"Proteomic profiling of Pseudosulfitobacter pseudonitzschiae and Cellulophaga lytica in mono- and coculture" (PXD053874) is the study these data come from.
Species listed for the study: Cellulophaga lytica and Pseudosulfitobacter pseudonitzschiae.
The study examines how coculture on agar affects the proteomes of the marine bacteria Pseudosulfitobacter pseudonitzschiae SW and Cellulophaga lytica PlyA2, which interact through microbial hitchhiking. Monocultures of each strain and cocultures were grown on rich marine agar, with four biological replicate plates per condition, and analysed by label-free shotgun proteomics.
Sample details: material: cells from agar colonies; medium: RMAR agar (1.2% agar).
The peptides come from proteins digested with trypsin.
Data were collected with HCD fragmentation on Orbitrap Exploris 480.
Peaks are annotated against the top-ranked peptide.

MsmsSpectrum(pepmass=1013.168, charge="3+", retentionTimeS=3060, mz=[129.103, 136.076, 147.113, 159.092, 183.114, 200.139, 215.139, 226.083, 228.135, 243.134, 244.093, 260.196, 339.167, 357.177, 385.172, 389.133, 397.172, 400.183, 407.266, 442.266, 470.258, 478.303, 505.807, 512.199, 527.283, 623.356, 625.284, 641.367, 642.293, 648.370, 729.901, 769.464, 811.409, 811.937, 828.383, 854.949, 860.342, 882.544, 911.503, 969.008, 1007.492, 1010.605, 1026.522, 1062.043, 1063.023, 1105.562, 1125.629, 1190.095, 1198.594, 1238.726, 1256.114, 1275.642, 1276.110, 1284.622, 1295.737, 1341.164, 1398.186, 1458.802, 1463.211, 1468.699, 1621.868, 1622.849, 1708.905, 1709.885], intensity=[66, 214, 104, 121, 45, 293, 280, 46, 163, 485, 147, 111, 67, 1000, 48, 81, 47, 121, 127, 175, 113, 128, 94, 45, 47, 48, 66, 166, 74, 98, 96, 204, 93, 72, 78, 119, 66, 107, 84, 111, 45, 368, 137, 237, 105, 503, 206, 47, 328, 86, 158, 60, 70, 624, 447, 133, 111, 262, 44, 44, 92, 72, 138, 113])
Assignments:
147.113,y1 +K
260.196,y2 +L
407.266,y3 +F
478.303,y4 +A
641.367,y5 +Y
769.464,y6 +K
882.544,y7 +I
1010.605,y9 +GA
505.807,y9^2
1125.629,y10 +D
1238.726,y11 +L
1295.737,y12 +G
648.370,y12^2
1458.802,y13 +Y
729.901,y13^2
1621.868,y14 +Y
1708.905,y15 +S
854.949,y15^2
911.503,y16^2 +L
969.008,y17^2 +D
1026.522,y18^2 +D
1062.043,y19^2 +A
1105.562,y20^2 +S
1198.594,y21^2 +W
1256.114,y22^2 +D
1284.622,y23^2 +G
1341.164,y24^2 +L
1398.186,y25^2 +N
243.134,b2 +IE
357.177,b3 +N
470.258,b4 +L
527.283,b5 +G
828.383,b7 +DW
129.103,y1-H2O
1190.095,y21-NH3^2
1276.110,y23-NH3^2
339.167,b3-H2O
625.284,b6-NH3
215.139,a2
442.266,a4
1007.492,parent-NH3^3
200.139,internal NL-CO
226.083,internal EN-H2O
228.135,internal NL
244.093,internal EN
389.133,internal SADD
400.183,internal NLGD
136.076,Y immonium
159.092,W immonium
Candidate peptides:
#1 IENLGDWSADDLSYYGLDGAIKYAFLK: 99%
PTMs: none
Molecular formula: C141H205N31O44
Explained intensity: 90%
Bond coverage: 24 of 26
From protein: OmpA/MotB domain protein (Celly_1243, F0RGP2)